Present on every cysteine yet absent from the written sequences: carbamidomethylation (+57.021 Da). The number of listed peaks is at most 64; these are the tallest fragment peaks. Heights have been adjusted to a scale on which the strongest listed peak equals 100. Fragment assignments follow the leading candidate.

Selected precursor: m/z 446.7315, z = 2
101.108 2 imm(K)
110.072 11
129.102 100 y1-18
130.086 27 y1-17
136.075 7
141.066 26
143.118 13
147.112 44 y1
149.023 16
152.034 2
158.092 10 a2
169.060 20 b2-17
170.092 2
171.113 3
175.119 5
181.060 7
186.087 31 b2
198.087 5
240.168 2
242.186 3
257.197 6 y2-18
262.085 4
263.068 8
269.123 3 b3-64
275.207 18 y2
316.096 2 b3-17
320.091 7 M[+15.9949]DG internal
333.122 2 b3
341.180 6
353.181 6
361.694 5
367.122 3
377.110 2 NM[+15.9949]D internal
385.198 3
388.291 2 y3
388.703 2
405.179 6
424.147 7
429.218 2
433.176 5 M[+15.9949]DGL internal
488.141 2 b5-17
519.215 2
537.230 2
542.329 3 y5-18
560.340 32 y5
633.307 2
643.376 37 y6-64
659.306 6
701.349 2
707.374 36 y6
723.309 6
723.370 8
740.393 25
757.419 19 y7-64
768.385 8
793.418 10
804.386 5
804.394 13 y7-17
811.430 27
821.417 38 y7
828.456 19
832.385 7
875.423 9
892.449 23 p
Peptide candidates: {"ANM[+15.9949]DGLKK": "firm, 99%"}
Mods: oxidation on M3
Formula: C36H65N11O13S
Mass error: +0.0 ppm
Intensity explained: 62%
Protein: Signal recognition particle 14 kDa protein (SRP14, P37108)
Taxon: Homo sapiens
Neutral mass: 891.448 Da

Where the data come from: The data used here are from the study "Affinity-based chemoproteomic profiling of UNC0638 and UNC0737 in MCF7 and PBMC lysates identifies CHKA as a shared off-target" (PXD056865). Organism: Homo sapiens. Recorded for this sample: strain: peripheral blood mononuclear cells; material: whole cell lysate; extract: affinity pull-down on immobilised UNC0965 (biotinylated UNC0638). Digestion enzyme: trypsin. Measurements were performed with Q Exactive as the instrument. Peaks come from MaxQuant's processed lists, in which most multiply charged fragments are given as 1+.